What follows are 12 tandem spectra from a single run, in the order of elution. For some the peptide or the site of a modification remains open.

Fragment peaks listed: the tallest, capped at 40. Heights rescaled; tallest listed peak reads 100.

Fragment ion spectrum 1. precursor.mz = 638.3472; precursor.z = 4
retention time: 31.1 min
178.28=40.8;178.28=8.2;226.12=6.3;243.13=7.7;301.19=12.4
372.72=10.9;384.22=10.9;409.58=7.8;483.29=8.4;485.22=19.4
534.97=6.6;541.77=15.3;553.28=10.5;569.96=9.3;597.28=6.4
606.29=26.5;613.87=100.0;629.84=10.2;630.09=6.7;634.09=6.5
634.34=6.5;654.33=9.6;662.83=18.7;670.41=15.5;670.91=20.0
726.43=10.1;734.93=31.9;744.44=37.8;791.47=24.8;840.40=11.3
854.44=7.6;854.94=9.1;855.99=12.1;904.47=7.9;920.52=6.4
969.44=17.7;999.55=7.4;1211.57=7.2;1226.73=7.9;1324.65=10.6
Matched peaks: 301.19 is y3; 744.44 is y7; 372.72 is y7^2; 1226.73 is y12; 613.87 is y12^2; 409.58 is y12^3; 670.41 is y13^2; 734.93 is y14^2; 791.47 is y15^2; 855.99 is y16^2; 920.52 is y17^2; 999.55 is y19^2; 553.28 is b5; 654.33 is b6; 840.40 is b8; 969.44 is b9; 485.22 is b9^2; 541.77 is b10^2; 1211.57 is b11; 606.29 is b11^2; 1324.65 is b12; 662.83 is b12^2; 854.44 is b16^2; 569.96 is b16^3; 597.28 is b11-H2O^2; 634.09 is parent-NH3^4; 226.12 is internal PQ; 243.13 is internal EI; 384.22 is internal PASK; 483.29 is internal PASKV; 634.34 is parent-NH3^4 13C; 670.91 is y13^2 13C; 854.94 is b16^2 13C
Assignment: GRNPQTGEEIEIPASKVPAFKPGK
Reliability: probable

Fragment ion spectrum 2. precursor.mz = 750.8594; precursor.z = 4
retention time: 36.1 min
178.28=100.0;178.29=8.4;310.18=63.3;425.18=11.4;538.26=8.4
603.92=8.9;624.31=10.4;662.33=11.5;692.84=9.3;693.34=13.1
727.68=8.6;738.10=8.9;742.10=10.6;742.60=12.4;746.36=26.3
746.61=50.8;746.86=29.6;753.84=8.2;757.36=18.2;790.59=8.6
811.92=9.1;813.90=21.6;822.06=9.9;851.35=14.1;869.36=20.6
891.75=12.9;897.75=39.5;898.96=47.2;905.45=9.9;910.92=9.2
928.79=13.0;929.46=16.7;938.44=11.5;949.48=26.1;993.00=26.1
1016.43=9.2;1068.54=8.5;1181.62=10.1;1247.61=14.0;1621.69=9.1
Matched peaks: 310.18 is y2; 1247.61 is y10; 624.31 is y10^2; 692.84 is y11^2; 757.36 is y12^2; 813.90 is y13^2; 898.96 is y15^2; 949.48 is y16^2; 993.00 is y17^2; 662.33 is y17^3; 425.18 is b4; 538.26 is b5; 869.36 is b8; 1016.43 is b9; 897.75 is b24^3; 851.35 is b8-H2O; 746.36 is parent-H2O^4; 746.61 is parent-NH3^4; 693.34 is y11^2 13C; 746.86 is parent-NH3^4 13C
Assignment: EASHIEDSFSTGLLEHPHYTRPADYK
Reliability: probable

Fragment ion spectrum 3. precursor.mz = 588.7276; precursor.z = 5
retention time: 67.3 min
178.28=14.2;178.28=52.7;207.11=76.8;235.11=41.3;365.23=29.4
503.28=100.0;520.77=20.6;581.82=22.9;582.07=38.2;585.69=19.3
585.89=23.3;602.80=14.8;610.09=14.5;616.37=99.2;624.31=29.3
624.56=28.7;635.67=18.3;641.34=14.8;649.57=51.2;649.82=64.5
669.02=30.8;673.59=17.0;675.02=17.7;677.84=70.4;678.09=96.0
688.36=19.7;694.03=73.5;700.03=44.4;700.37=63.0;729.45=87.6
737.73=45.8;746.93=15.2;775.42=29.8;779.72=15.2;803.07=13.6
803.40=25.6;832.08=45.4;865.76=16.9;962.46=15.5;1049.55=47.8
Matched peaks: 503.28 is y5; 616.37 is y6; 729.45 is y7; 365.23 is y7^2; 746.93 is b12^2; 1049.55 is b19^2; 700.03 is b19^3; 737.73 is b20^3; 775.42 is b21^3; 700.37 is b19^3 13C
Assignment: RHLLLIDMHHIITDGSSTGILIGDLAK
Reliability: unlikely
Other candidates: RHLLLIDMHHIITDGSSTGILIGDIAK (unlikely)

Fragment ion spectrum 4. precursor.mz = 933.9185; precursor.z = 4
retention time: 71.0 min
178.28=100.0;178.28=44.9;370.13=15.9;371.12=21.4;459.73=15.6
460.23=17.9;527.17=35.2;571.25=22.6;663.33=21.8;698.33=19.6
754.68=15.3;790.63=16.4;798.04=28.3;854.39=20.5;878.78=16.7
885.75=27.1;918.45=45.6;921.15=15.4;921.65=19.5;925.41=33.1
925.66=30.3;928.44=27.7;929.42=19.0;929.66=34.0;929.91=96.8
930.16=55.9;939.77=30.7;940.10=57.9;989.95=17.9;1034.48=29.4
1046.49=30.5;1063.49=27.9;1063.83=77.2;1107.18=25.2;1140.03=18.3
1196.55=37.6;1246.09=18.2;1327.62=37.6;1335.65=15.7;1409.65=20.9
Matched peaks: 571.25 is y4; 918.45 is y7; 459.73 is y7^2; 989.95 is y16^2; 1046.49 is y17^2; 1196.55 is y19^2; 798.04 is y19^3; 1246.09 is y20^2; 1327.62 is y21^2; 939.77 is y22^3; 1034.48 is y25^3; 1063.49 is y26^3; 527.17 is b5-H2O; 929.42 is parent-H2O^4; 929.66 is parent-NH3^4; 460.23 is y7^2 13C; 929.91 is parent-NH3^4 13C; 930.16 is parent-NH3^4 13C2; 940.10 is y22^3 13C; 1063.83 is y26^3 13C
Assignment: EGDNESGNLYYVNWLDWKDETGQTPHLC[+71.0371]YSK
Reliability: probable

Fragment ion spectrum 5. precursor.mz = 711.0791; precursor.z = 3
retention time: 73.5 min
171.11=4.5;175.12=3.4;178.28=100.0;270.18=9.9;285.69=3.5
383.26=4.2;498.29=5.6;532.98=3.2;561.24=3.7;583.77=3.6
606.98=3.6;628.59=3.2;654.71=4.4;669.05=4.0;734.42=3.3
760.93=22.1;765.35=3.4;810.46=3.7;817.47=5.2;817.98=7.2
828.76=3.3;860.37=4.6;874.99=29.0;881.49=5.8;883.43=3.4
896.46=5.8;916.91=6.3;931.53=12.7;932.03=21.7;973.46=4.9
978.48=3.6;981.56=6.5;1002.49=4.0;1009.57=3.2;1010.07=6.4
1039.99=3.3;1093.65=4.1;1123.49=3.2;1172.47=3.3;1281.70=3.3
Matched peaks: 810.46 is y7; 881.49 is y8; 1093.65 is y10; 760.93 is y15^2; 817.47 is y16^2; 874.99 is y17^2; 931.53 is y18^2; 1009.57 is y20^2; 171.11 is b2; 270.18 is b3; 383.26 is b4; 498.29 is b5; 817.98 is y16^2 13C; 932.03 is y18^2 13C; 1010.07 is y20^2 13C
Assignment: IGVLDIGEAAVVIAVSSPHRK
Reliability: probable

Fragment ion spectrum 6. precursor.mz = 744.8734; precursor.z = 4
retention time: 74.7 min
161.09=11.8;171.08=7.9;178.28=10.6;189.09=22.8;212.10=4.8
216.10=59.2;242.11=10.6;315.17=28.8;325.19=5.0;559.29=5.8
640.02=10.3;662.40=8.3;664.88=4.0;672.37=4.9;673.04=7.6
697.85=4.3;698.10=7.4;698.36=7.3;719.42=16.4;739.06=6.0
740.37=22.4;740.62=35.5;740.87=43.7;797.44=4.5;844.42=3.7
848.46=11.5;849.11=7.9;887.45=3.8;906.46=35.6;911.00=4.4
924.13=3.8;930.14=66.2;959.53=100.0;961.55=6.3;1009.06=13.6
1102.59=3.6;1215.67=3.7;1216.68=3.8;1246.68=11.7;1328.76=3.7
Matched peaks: 1102.59 is y9; 1215.67 is y10; 1328.76 is y11; 664.88 is y11^2; 849.11 is y22^3; 887.45 is y23^3; 906.46 is y24^3; 930.14 is y25^3; 697.85 is y25^4; 189.09 is b2; 171.08 is b2-H2O; 242.11 is b3-H2O; 161.09 is a2; 740.37 is parent-H2O^4; 740.62 is parent-NH3^4; 698.10 is y25^4 13C; 698.36 is y25^4 13C2; 740.87 is parent-NH3^4 13C; 1216.68 is y10 13C
Assignment: STAGDNRLGGDDFDQVIIDHLVSEFKK
Reliability: probable

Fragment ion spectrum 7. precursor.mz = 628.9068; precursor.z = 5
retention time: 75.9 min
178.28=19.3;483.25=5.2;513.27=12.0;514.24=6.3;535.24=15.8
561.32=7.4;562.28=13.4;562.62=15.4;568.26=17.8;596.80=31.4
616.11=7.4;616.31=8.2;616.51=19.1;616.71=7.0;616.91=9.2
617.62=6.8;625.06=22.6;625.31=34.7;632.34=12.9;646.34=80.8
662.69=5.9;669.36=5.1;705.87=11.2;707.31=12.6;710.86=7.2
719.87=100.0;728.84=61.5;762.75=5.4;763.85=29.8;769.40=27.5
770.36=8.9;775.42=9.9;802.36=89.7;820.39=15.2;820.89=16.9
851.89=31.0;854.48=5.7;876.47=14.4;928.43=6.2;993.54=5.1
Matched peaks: 669.36 is y5; 854.48 is y7; 728.84 is y12^2; 802.36 is y13^2; 535.24 is y13^3; 851.89 is y14^2; 568.26 is y14^3; 596.80 is b10^2; 646.34 is b11^2; 719.87 is b12^2; 769.40 is b13^2; 513.27 is b13^3; 562.28 is b14^3; 770.36 is y13-CH4SO^2; 710.86 is b12-H2O^2; 616.11 is parent-CH4SO^5; 562.62 is b14^3 13C; 616.31 is parent-CH4SO^5 13C; 616.51 is parent-CH4SO^5 13C2; 616.71 is parent-CH4SO^5 13C3
Assignment: KQDIIDHNIDVFVM(ox)GDDWEGKFDFLK
Reliability: probable

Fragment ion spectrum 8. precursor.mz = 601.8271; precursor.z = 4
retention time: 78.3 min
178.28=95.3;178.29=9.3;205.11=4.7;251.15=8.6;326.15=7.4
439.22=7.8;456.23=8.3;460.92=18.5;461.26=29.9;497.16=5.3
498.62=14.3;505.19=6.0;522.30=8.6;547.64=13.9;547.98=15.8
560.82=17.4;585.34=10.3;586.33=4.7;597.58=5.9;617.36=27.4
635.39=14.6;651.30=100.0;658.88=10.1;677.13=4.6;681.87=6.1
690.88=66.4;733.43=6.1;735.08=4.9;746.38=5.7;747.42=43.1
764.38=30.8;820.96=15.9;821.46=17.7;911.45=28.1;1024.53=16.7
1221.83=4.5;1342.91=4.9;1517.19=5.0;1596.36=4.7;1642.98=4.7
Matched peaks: 439.22 is y3; 651.30 is y5; 326.15 is y5^2; 764.38 is y6; 911.45 is y7; 456.23 is y7^2; 1024.53 is y8; 251.15 is b2; 205.11 is b4^2; 522.30 is b5; 635.39 is b6; 560.82 is b10^2; 617.36 is b11^2; 690.88 is b12^2; 460.92 is b12^3; 747.42 is b13^2; 498.62 is b13^3; 820.96 is b14^2; 547.64 is b14^3; 585.34 is b15^3; 746.38 is y6-H2O; 681.87 is b12-H2O^2; 505.19 is internal EDLM(ox); 461.26 is b12^3 13C; 547.98 is b14^3 13C; 821.46 is b14^2 13C
Assignment: HLTGIIKLEDLM(ox)IFLPDYEK
Reliability: confident

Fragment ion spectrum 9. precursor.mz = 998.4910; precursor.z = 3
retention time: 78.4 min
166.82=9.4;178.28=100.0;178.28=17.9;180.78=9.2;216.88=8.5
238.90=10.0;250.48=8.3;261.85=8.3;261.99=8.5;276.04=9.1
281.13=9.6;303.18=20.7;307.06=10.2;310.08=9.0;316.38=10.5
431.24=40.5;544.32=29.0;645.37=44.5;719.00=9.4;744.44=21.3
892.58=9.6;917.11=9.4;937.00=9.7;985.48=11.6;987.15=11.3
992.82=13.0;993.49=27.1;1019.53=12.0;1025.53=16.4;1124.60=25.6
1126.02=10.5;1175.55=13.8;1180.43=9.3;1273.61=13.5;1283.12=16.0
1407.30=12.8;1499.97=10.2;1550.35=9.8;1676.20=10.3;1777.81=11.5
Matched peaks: 303.18 is y2; 431.24 is y3; 544.32 is y4; 645.37 is y5; 744.44 is y6; 1019.53 is y8; 1025.53 is b9; 1124.60 is b10; 1273.61 is b22-NH3^2; 992.82 is parent-NH3^3
Assignment: KTTYDFVGLVLNYDEDTQM(ox)VTLQQR
Reliability: probable

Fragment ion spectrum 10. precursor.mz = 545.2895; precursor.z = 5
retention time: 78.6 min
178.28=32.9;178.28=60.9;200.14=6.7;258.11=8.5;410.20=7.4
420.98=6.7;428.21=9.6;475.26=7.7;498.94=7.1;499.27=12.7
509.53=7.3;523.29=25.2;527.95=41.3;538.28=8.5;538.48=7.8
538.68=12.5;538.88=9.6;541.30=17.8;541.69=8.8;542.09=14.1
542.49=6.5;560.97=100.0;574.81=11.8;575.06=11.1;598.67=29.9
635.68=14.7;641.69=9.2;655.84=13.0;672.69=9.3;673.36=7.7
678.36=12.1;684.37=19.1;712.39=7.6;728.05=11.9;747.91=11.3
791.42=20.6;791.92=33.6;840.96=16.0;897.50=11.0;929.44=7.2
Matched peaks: 655.84 is y11^2; 712.39 is y12^2; 475.26 is y12^3; 747.91 is y13^2; 498.94 is y13^3; 791.42 is y14^2; 527.95 is y14^3; 840.96 is y15^2; 560.97 is y15^3; 897.50 is y16^2; 598.67 is y16^3; 684.37 is y18^3; 728.05 is y19^3; 428.21 is b4; 541.30 is b5; 929.44 is b8; 410.20 is b4-H2O; 523.29 is b5-H2O; 541.69 is parent-H2O^5; 258.11 is internal EQ; 499.27 is y13^3 13C; 791.92 is y14^2 13C
Assignment: EALNIMEQIVSAIAHAHQNQIVHR
Reliability: probable

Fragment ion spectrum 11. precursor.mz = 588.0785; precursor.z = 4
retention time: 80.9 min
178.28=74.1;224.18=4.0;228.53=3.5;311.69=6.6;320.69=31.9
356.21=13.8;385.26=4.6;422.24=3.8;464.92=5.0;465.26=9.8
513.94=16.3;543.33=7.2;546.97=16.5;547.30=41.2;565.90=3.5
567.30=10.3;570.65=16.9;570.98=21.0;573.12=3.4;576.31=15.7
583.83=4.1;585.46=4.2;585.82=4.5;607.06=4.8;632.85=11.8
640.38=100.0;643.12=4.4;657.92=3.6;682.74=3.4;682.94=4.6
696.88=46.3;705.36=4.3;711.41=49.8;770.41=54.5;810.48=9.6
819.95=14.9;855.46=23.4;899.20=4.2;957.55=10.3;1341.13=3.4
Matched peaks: 385.26 is y3; 543.33 is y5; 640.38 is y6; 320.69 is y6^2; 711.41 is y7; 356.21 is y7^2; 810.48 is y8; 957.55 is y9; 576.31 is b11^2; 632.85 is b12^2; 422.24 is b12^3; 696.88 is b13^2; 464.92 is b13^3; 770.41 is b14^2; 513.94 is b14^3; 819.95 is b15^2; 546.97 is b15^3; 855.46 is b16^2; 570.65 is b16^3; 311.69 is y6-H2O^2; 567.30 is b11-H2O^2; 583.83 is parent-NH3^4; 570.98 is b16^3 13C
Assignment: GAKHELDLSSILQFVAPGTPLR
Reliability: probable

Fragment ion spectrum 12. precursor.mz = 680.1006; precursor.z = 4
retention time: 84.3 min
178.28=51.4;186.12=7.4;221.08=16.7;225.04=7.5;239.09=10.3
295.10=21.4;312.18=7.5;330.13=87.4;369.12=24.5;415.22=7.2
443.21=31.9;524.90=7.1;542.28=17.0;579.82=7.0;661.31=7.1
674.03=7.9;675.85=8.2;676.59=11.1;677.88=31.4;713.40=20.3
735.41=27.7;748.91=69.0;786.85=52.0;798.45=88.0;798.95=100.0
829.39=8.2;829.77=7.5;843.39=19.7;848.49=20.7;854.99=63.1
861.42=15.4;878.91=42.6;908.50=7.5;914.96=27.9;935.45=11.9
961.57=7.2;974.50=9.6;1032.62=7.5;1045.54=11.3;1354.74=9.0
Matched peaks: 735.41 is y6; 848.49 is y7; 961.57 is y8; 1032.62 is y9; 829.77 is y21^3; 786.85 is b13^2; 524.90 is b13^3; 843.39 is b14^2; 878.91 is b15^2; 935.45 is b16^2; 675.85 is parent-NH3^4
Assignment: TEEERFHETLNEGLAILSEMIKK
Reliability: probable

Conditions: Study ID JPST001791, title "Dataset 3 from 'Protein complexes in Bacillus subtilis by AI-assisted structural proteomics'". The origin of the sample is Bacillus subtilis subsp. subtilis str. 168. In-cell crosslinking mass spectrometry with the cleavable crosslinker DSSO was used to map protein-protein interactions in Bacillus subtilis. For this dataset the soluble proteome of crosslinked cells was separated by protein size exclusion chromatography into pools, each digested, with crosslinked peptides enriched and fractionated by cation exchange and peptide size exclusion chromatography before LC-MS; results were used to validate AlphaFold-Multimer models. Cells crosslinked in suspension with DSSO, lysed; soluble proteome fractionated by protein SEC into pools; tryptic digestion; crosslinked peptides enriched by SCX and separated by peptide SEC; Orbitrap Fusion Lumos or Q Exactive HF LC-MS/MS. The digest was prepared with trypsin. Acquired on Orbitrap Fusion Lumos.